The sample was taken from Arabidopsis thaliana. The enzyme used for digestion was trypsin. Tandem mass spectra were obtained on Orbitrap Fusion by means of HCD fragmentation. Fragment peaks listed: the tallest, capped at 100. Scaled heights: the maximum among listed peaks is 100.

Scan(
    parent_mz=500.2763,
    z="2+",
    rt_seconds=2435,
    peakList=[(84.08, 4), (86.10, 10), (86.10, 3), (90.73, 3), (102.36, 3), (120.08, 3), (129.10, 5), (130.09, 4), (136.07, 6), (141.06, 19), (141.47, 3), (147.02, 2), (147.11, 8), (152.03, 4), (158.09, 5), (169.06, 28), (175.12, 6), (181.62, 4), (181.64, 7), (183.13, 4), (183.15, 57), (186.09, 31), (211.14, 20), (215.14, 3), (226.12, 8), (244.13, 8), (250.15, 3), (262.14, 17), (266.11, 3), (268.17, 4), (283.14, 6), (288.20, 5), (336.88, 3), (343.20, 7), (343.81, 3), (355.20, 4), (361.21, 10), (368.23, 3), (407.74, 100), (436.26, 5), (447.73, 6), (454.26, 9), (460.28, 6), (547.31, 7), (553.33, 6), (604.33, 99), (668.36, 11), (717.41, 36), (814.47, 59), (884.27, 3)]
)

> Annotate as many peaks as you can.
- y1 +K, 147.11
- y2 +D, 262.14
- y3 +V, 361.21
- y4 +V, 460.28
- y5 +S, 547.31
- y6 +G, 604.33
- y7 +I, 717.41
- y8 +P, 814.47
- y8(2+), 407.74
- b2 +AN, 186.09
- b3 +P, 283.14
- y1-H2O, 129.10
- y1-NH3, 130.09
- y2-H2O, 244.13
- y3-H2O, 343.20
- b2-NH3, 169.06
- b3-NH3, 266.11
- a2, 158.09
- PI-CO internal, 183.15
- PI internal, 211.14
- PIG internal, 268.17
- PIGS internal, 355.20
- PIGSV internal, 454.26
- PIGSVV internal, 553.33
- imm K-NH3, 84.08
- imm L/I, 86.10

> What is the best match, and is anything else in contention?
ANPIGSVVDK
Certainty: 0.99
Other possibilities: -

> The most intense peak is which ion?
For m/z 407.74, the assignment is y8(2+): the last 8 residues (PIGSVVDK), charge 2+.